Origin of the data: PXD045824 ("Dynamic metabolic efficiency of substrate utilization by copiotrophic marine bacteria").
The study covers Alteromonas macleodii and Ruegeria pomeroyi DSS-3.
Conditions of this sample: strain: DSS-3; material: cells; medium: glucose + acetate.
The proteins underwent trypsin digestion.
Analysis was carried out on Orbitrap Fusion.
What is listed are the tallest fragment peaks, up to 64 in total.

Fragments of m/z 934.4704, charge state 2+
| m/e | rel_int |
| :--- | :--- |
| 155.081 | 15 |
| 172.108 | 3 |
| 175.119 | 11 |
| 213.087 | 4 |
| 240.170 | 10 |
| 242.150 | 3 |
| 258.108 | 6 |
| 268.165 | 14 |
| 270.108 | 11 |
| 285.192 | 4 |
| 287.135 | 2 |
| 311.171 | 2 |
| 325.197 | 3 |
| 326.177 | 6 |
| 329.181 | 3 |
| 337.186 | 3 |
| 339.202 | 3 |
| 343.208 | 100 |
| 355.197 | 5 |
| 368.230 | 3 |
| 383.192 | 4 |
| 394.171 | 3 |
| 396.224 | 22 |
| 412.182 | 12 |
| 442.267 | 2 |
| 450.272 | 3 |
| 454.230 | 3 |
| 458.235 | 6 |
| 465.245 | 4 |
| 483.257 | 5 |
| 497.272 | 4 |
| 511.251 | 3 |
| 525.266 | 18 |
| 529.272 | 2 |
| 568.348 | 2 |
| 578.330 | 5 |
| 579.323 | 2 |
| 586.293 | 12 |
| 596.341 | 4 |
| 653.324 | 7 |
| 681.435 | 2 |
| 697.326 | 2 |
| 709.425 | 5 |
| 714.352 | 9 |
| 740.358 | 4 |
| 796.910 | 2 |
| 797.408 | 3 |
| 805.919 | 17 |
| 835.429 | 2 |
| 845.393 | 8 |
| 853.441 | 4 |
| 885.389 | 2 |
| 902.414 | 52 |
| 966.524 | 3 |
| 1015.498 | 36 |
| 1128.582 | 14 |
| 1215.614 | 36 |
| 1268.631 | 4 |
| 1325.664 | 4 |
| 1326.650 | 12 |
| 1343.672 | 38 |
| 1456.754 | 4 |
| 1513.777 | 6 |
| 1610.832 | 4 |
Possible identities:
* AADPGIQSLLGMQGADPAR (almost certain, 99%)
PTMs: none
Mass error: +0.2 ppm
Explained intensity: 89%
Backbone bonds with an ion: 15 of 18
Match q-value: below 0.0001
Organism: Ruegeria pomeroyi
Observed mass: 1866.926 Da
Peak assignments: 343.21 y3, 902.41 y9, 1343.67 y13, 1015.50 y10, 1215.61 y12, 396.22 internal-PGIQ, 525.27 b6, 805.92 y16 2+, 155.08 internal-PG, 268.17 internal-PGI, 1128.58 y11, 412.18 b5, 1326.65 y13-NH3, 586.29 y6, 175.12 y1, 270.11 internal-DPG, 714.35 y7, 845.39 y8, 653.32 b7, 258.11 b3, 1513.78 y15, 458.24 y4, 483.26 internal-PGIQS, 1325.66 y13-H2O, 596.34 internal-PGIQSL, 853.44 b9, 213.09 internal-DP, 1456.75 y14, 497.27 a6, 1610.83 y16, 740.36 b8, 383.19 internal-DPGI, 797.41 y16-NH3 2+, 966.52 b10, 329.18 internal-IQS, 242.15 internal-IQ, 394.17 b5-H2O, 325.20 y3-H2O, 835.43 b9-H2O, 697.33 y7-NH3, 311.17 internal-IQS-H2O, 796.91 y16-H2O 2+, 529.27 y5, 885.39 y9-NH3, 442.27 internal-IQSL